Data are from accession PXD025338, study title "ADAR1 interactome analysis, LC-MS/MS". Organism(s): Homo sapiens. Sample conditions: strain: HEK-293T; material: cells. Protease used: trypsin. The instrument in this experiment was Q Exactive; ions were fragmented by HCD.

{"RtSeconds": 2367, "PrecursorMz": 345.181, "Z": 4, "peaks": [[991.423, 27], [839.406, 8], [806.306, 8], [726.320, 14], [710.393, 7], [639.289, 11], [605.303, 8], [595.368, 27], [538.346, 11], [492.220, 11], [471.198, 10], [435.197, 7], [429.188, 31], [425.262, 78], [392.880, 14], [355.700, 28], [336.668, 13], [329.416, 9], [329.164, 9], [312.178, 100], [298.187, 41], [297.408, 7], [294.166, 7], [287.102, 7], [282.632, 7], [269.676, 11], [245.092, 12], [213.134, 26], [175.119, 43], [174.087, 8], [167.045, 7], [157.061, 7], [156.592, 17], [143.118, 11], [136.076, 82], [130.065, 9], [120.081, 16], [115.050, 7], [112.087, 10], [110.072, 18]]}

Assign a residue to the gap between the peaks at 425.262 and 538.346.
The difference is 113.084, which corresponds to leucine or isoleucine (L/I), residue mass 113.084.

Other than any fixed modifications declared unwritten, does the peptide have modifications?
Yes (deamidation on N6).

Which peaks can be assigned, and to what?
imm H (110.07); imm R-NH3 (112.09); imm F (120.08); imm Y (136.08); y2 2+ (156.59); a2 (174.09); y1 (175.12); y3 2+ (213.13); y4 2+ (269.68); y2-H2O (294.17); y5 2+ (298.19); y2 (312.18); y6 2+ (355.70); y9 3+ (392.88); y3 (425.26); internal RYN(deam) (435.20); internal RYN(deam)G (492.22); y4 (538.35); y5 (595.37); y6 (710.39)

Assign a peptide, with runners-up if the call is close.
* NSFRYN(deam)GLIHR [confident, 99%]

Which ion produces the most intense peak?
That's y2 at m/z 312.178, in other words the last 2 residues (HR), charge 1+.

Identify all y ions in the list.
y1, y2, y3, y4, y5, y6 and y9.

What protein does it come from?
Large ribosomal subunit protein eL28 (RPL28, P46779), residues 36 to 46.